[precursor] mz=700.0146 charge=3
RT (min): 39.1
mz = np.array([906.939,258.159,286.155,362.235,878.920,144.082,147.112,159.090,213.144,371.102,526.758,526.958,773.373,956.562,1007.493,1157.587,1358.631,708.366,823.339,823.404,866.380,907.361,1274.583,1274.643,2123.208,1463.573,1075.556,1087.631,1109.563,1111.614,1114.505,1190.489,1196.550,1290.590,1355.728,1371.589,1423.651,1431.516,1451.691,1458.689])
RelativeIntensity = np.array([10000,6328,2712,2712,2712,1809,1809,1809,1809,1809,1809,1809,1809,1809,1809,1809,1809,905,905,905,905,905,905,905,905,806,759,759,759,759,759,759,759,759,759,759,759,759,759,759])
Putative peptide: WVGPLSDWDSFFAEVSKK
Confidence: fairly high
Could also be: none
Molecular formula: C100H140N22O28 | Bond coverage: 7 of 17 | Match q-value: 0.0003 | Observed mass: 2097.022 Da
Fragment assignments:
m/z 147.112: y1
m/z 159.090: imm W
m/z 258.159: a2
m/z 286.155: b2
m/z 362.235: y3
m/z 773.373: y13 2+
m/z 906.939: y16 2+
m/z 1157.587: y10
m/z 1290.590: b11
m/z 1458.689: y12

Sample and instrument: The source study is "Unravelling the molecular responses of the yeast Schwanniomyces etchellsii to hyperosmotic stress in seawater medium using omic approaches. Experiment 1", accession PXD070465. Conditions of this sample: organism: Schwanniomyces etchellsii; strain: CECT 11406; material: yeast cells. Peptides were generated by digestion with trypsin. For these measurements the instrument was TripleTOF 6600+.